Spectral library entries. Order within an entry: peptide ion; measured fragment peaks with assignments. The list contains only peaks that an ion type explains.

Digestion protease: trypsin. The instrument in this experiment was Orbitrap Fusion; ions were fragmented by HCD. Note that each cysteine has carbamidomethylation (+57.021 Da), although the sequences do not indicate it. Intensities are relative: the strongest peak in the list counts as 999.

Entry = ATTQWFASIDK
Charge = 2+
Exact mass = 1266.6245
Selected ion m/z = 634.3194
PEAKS
120.080 911 <F immonium>,
129.102 807 <y1-H2O>,
130.086 359 <y1-NH3>,
145.097 245 <a2>,
147.112 643 <y1>,
173.092 384 <b2>,
256.129 262 <b3-H2O>,
262.139 269 <y2>,
462.255 250 <y4>,
533.291 419 <y5>,
680.360 615 <y6>,
866.439 999 <y7>,
994.497 195 <y8>,
1095.545 286 <y9>
Confidence: 99%

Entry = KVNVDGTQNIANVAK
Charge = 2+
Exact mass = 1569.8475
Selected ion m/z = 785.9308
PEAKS
147.112 999 <y1>,
200.139 190 <y2-H2O>,
201.123 449 <y2-NH3>,
218.149 523 <y2>,
317.218 212 <y3>,
413.286 210 <a4>,
431.259 178 <y4>,
441.281 197 <b4>,
729.425 179 <y7>,
1015.552 360 <y10>,
1130.579 207 <y11>,
1343.685 169 <y13>
Confidence: 99%

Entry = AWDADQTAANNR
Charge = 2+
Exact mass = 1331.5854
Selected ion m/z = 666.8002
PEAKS
159.091 189 <W immonium>,
175.119 659 <y1>,
230.129 528 <a2>,
258.124 701 <b2>,
373.151 421 <b3>,
474.242 279 <y4>,
545.280 414 <y5>,
646.329 566 <y6>,
774.389 505 <y7>,
889.414 567 <y8>,
960.450 444 <y9>,
1075.479 999 <y10>
Confidence: 99%

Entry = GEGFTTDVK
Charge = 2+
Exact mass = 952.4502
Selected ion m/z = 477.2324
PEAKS
102.055 168 <E immonium>,
120.081 426 <F immonium>,
129.102 339 <y1-H2O>,
130.086 183 <y1-NH3>,
147.113 385 <y1>,
159.076 999 <a2>,
169.061 50 <b2-H2O>,
187.071 650 <b2>,
228.170 54 <y2-H2O>,
244.093 213 <b3>,
246.181 586 <y2>,
300.119 49 <int TTD-H2O>,
318.129 85 <int TTD>,
361.208 97 <y3>,
462.256 146 <y4>,
563.303 403 <y5>,
710.371 113 <y6>,
749.384 68 <y7-H2O>,
767.393 809 <y7>
Confidence: 99%

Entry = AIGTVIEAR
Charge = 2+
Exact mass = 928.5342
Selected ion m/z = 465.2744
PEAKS
102.055 49 <E immonium>,
143.118 81 <int IG-CO>,
157.133 999 <a2>,
158.092 51 <y1-NH3>,
159.076 53 <int GT>,
171.113 45 <int IG>,
173.128 112 <int TV-CO>,
175.119 260 <y1>,
185.128 250 <b2>,
185.165 68 <int VI-CO>,
201.087 42 <int EA>,
201.123 85 <int TV>,
213.160 42 <int VI>,
240.134 61 <int GTV-H2O>,
242.149 45 <b3>,
246.156 162 <y2>,
258.145 64 <int GTV>,
325.187 46 <b4-H2O>,
364.208 66 <y7-H2O²⁺>,
375.198 71 <y3>,
488.282 169 <y4>,
587.351 170 <y5>,
688.393 97 <y6>,
727.409 110 <y7-H2O>,
745.419 743 <y7>
Confidence: 99%